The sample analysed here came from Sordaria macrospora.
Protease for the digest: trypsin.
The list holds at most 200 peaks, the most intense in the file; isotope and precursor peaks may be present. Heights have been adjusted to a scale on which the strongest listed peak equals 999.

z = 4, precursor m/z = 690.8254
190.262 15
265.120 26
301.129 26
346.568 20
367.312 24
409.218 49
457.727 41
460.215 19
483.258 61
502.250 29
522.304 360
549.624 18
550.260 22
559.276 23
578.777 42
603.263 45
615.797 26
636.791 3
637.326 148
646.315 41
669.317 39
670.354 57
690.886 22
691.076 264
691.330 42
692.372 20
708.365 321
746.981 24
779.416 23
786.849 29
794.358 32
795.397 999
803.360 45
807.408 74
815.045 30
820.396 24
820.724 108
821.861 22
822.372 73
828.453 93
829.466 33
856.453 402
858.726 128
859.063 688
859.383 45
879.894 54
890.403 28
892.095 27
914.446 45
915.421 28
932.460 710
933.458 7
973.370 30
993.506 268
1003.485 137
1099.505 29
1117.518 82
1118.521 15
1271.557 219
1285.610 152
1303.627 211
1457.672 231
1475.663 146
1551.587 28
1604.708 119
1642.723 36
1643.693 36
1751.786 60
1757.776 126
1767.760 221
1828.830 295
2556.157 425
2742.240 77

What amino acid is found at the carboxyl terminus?
Residue: arginine (R).

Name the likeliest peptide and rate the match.
SVDTSRPIHYEGDWNAHSADIFSR
Reliability: almost certain

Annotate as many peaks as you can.
int HY at 301.129, y3+ at 409.218, y8-H2O++ at 457.727, int DTSR at 460.215, y9++ at 502.250, y4+ at 522.304, y10-H2O++ at 550.260, y10++ at 559.276, y5+ at 637.326, b6+ at 646.315, y6+ at 708.365, b20+++ at 746.981, y14-NH3++ at 794.358, y7+ at 795.397, y21+++ at 820.396, b14++ at 822.372, a8+ at 828.453, b8+ at 856.453, y22+++ at 858.726, y8-H2O+ at 914.446, y8-NH3+ at 915.421, y8+ at 932.460, y8+ iso1 at 933.458, b9+ at 993.506, y9+ at 1003.485, y10-H2O+ at 1099.505, y10+ at 1117.518, y10+ iso1 at 1118.521, b11+ at 1285.610, y11+ at 1303.627, b13+ at 1457.672, y13+ at 1475.663, y14+ at 1604.708, b15+ at 1757.776, y15+ at 1767.760, b16+ at 1828.830, y22-H2O+ at 2556.157